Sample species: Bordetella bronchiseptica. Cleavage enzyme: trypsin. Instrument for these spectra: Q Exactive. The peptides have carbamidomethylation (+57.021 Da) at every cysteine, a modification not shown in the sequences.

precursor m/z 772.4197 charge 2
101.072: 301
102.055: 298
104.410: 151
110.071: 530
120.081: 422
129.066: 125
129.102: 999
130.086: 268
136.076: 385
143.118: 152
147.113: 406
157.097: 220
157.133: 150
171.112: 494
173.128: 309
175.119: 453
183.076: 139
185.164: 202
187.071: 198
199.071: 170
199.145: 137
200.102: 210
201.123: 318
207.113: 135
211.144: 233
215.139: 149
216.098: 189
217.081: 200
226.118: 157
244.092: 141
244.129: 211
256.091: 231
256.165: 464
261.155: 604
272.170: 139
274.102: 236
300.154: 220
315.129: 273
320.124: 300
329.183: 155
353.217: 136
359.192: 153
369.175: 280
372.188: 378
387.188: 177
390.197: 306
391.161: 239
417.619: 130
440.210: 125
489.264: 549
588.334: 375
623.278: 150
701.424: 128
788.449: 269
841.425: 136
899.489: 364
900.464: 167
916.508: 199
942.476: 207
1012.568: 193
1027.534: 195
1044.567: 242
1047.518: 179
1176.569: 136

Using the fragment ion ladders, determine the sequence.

The precursor, m/z 772.4197 with charge state 2+, has neutral mass 1542.825 Da.

y ladder, read from the C-terminal end, beginning with water plus a proton (19.018):
y1 147.113: +128.095 = K
y2 261.155: +114.042 = N
y3 390.197: +129.042 = E
y4 489.264: +99.067 = V
y5 588.334: +99.070 = V
y6 701.424: +113.090 = L/I
y7 788.449: +87.025 = S
y8 916.508: +128.059 = Q
y9 1044.567: +128.059 = Q
Going from the last y ion to the whole peptide (MH+): 499.27 = an open gap

b fragments, read from the N-terminus, starting with one proton (1.007):
b2 171.112: +170.105 = tentatively A + V, or G + L/I, order unknown
b3 300.154: +129.042 = E
b4 387.188: +87.034 = S

Given the precursor mass, the b ion at 387.188 and the y ion at 1044.567 break bonds that are 113.08 apart: L/I

That gives [gap 170.105]ESLQQSLVVENK; these steps do not settle the rest. Read L as L or I.

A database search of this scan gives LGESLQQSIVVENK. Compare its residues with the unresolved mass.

Gap 170.105 -> LG (170.106)
Peptide mass: 1542.825 Da (calculated).

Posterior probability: 99%
Fragment ions:
Imm-Q	101.07
Imm-E	102.06
y1-H2O	129.10
y1-NH3	130.09
a2	143.12
y1	147.11
b2	171.11
y2-NH3	244.13
internal GES-H2O	256.09
y2	261.16
internal GES	274.10
b3	300.15
internal SLQ	329.18
a4	359.19
b4-H2O	369.18
y3-H2O	372.19
b4	387.19
y3	390.20
y4	489.26
y5	588.33
y6	701.42
y7	788.45
y8-NH3	899.49
y8	916.51
y9-NH3	1027.53
y9	1044.57